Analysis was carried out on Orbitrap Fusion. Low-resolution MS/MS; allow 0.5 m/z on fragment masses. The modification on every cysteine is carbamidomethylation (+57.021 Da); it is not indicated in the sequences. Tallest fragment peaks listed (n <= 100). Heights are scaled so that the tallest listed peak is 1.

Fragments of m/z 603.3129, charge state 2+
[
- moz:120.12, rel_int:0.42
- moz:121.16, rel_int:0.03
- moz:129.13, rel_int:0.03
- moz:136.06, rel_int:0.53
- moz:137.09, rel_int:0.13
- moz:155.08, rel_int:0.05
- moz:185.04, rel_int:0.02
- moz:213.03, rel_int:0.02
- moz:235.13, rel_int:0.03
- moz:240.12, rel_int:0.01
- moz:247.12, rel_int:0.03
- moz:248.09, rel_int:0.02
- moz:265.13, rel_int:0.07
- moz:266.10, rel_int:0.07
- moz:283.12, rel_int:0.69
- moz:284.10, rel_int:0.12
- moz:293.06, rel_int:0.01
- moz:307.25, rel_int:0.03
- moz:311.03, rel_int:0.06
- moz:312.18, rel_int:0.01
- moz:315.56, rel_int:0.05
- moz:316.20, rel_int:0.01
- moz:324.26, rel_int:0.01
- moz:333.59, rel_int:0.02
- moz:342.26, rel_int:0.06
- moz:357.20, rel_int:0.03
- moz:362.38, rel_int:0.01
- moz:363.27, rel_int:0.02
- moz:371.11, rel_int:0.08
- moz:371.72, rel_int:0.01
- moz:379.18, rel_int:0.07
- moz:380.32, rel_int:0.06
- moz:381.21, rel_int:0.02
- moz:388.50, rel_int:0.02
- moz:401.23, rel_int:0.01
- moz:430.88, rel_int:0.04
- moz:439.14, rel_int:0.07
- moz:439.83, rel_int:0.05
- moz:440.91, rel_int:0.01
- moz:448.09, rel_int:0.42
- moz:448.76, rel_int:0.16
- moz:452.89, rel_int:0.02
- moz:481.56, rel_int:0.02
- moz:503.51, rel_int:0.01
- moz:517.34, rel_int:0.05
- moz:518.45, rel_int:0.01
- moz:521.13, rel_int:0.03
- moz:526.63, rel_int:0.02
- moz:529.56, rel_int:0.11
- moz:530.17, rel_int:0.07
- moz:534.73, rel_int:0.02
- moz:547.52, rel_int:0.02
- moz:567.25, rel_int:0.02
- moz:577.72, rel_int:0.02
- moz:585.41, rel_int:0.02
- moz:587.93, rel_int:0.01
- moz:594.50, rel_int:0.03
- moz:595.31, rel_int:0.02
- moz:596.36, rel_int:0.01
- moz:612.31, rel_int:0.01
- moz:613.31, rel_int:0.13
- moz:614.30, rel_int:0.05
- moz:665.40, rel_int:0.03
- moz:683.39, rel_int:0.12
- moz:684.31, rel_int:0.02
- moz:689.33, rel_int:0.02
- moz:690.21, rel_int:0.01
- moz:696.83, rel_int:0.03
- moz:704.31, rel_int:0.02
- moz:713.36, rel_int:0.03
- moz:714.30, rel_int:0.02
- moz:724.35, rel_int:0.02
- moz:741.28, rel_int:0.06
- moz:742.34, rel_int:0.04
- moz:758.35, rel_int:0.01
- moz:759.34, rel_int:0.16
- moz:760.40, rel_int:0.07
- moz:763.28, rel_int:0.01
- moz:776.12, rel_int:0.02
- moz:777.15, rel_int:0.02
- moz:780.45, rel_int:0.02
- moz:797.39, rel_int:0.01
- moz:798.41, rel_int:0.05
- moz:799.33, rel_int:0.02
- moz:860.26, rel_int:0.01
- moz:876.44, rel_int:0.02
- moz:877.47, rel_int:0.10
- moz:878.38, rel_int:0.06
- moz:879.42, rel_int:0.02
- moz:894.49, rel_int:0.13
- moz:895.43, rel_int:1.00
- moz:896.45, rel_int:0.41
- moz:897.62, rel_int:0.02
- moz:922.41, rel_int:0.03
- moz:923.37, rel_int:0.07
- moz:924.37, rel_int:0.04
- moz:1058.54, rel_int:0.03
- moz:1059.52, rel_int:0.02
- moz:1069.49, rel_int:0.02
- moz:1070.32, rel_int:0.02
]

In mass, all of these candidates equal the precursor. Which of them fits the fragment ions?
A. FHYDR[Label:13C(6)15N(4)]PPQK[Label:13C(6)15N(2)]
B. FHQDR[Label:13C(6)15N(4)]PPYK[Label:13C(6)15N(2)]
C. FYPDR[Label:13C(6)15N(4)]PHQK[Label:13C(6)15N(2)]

Option C.

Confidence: almost certain
What each peak is: 136.06 is imm(Y); 155.08 is y1+; 265.13 is y2-H2O+; 266.10 is y2-NH3+; 283.12 is y2+ or a2+; 311.03 is b2+; 342.26 is y5++; 448.09 is y7++; 517.34 is y4+; 518.45 is y4+ 13C; 529.56 is y8++; 683.39 is y5+; 684.31 is y5+ 13C; 689.33 is b5+; 780.45 is y6-H2O+; 798.41 is y6+; 799.33 is y6+ 13C; 877.47 is y7-H2O+; 895.43 is y7+; 896.45 is y7+ 13C; 923.37 is b7+; 924.37 is b7+ 13C; 1058.54 is y8+; 1059.52 is y8+ 13C